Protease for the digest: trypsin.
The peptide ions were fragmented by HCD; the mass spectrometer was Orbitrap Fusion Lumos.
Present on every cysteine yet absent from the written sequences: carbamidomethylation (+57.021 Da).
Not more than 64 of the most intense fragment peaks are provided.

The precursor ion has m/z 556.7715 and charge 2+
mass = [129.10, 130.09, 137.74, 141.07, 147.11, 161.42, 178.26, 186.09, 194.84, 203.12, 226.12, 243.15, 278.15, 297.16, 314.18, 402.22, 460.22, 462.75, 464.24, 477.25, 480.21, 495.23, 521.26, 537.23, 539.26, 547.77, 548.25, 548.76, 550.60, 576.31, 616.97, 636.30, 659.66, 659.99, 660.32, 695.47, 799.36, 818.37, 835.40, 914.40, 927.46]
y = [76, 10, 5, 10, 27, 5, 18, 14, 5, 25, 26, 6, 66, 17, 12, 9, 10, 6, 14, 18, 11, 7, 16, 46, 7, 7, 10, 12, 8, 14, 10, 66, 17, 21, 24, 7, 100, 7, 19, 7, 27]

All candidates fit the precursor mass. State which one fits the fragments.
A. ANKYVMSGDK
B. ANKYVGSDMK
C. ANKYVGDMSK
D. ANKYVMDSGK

The peptide is ANKYVGSDMK (B). Matched fragment ions of the b and y series: 11 for A, 14 for B, 12 for C and 11 for D.

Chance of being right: 0.99
Fragment assignments:
y1-H2O 129.10
y1-NH3 130.09
y1 147.11
b2 186.09
internal NK 243.15
y2 278.15
b3-NH3 297.16
b3 314.18
b4-NH3 460.22
y8²⁺ 464.24
b4 477.25
y4 480.21
y9²⁺ 521.26
y5 537.23
parent-H2O²⁺ 547.77
parent-NH3²⁺ 548.25
b5 576.31
y6 636.30
y7 799.36
b8-NH3 818.37
b8 835.40
y8 927.46